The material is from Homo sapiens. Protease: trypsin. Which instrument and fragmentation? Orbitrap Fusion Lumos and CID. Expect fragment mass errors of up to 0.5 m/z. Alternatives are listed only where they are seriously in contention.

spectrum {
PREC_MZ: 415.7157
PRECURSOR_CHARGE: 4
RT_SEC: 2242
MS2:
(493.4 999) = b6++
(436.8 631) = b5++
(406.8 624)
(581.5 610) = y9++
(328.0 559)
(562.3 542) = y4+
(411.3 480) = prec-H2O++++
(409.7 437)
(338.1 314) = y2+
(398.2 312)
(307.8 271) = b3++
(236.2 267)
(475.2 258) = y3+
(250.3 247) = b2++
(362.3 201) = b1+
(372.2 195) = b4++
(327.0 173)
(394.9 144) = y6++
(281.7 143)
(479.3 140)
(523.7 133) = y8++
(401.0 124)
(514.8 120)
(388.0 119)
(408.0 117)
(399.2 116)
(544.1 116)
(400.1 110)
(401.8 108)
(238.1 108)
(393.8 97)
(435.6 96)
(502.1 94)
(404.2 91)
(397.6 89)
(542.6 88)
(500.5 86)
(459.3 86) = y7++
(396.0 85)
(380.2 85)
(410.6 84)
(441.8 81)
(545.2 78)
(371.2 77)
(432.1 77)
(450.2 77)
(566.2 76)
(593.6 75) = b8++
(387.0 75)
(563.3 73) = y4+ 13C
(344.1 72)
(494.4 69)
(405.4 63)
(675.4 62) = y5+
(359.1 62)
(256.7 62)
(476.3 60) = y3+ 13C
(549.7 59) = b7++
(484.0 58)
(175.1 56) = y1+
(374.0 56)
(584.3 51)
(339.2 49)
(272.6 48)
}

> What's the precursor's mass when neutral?
Neutral mass = 4 × (m/z − 1.00728) = 1658.834 Da.

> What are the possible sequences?
[+304.2071]-GHDEELISHYR
Confidence: firm

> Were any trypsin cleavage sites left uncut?
No, none.

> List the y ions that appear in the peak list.
y1, y2, y3, y4, y5, y6, y7, y8 and y9.

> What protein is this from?
Ubiquitin carboxyl-terminal hydrolase 25 (USP25, Q9UHP3), residues 918 to 928.